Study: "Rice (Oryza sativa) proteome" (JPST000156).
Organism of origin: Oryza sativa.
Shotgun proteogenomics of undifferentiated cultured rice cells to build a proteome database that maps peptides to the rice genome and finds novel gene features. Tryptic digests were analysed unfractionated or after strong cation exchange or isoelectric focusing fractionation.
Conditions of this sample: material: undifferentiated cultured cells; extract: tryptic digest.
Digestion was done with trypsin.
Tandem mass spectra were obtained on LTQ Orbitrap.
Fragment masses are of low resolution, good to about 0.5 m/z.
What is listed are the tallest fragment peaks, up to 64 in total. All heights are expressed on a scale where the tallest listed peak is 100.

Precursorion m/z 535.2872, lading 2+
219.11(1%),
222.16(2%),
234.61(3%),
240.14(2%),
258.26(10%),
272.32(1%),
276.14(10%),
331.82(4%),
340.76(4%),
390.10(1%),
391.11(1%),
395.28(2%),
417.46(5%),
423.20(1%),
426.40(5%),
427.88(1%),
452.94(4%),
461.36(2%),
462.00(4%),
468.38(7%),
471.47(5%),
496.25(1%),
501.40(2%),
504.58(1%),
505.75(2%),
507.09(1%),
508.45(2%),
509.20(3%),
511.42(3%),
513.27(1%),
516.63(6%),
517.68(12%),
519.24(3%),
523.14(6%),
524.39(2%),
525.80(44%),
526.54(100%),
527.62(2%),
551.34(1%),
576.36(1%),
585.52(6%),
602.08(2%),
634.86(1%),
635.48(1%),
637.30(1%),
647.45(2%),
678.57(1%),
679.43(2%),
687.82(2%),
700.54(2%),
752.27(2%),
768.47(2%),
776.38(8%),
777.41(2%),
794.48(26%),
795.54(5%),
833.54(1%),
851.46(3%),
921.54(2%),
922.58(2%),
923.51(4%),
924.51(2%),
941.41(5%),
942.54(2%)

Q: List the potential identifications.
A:
1. FAGFKKDEK | almost certain

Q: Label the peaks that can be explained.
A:
b3-H2O or y2-H2O	258.26
b3 or y2	276.14
y7(2+)	426.40
y4-H2O	501.40
y4	519.24
precursor-H2O(2+)	526.54
b6	679.43
b7-H2O or y6-H2O	776.38
y6	794.48
y6 13C	795.54
y7	851.46
b8	923.51
b8 13C	924.51

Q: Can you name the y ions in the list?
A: y4, y6 and y7.

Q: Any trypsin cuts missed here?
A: 2, after K5 and K6.

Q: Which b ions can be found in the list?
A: b6 and b8.